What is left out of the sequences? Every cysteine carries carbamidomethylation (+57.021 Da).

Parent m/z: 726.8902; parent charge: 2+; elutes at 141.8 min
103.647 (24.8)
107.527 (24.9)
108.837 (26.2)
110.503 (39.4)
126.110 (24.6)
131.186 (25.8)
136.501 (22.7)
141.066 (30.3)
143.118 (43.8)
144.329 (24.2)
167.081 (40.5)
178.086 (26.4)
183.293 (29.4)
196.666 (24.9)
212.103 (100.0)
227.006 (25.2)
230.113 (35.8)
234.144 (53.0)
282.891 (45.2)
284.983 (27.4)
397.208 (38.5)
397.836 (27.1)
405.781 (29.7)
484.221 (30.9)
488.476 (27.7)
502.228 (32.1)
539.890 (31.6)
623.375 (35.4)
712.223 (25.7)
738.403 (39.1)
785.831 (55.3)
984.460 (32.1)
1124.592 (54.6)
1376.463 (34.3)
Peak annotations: 234.144 (y2), 397.208 (y3), 623.375 (y5), 738.403 (y6), 1124.592 (y9), 230.113 (b3), 141.066 (b2-H2O), 212.103 (b3-H2O), 502.228 (int. SLWD)
Proposed peptide: GTAVSLWDLLYSK
Assignment confidence: 99%
Could also be: nothing close
Mods: none | Chemical formula: C68H105N15O20 | Calculated monoisotopic mass: 1451.7660 Da | Precursor mass error: -0.1 ppm | Cleavages seen: 6 of 12 | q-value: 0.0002 | Stretches of unproven order: G1-A3, S5-W7, S12-K13

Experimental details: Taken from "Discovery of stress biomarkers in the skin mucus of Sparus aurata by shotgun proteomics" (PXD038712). Source species: Sparus aurata. Experimental condition: material: skin mucus; treatment: hypoxia. Peptides were generated by digestion with trypsin. Spectrometer: Q Exactive.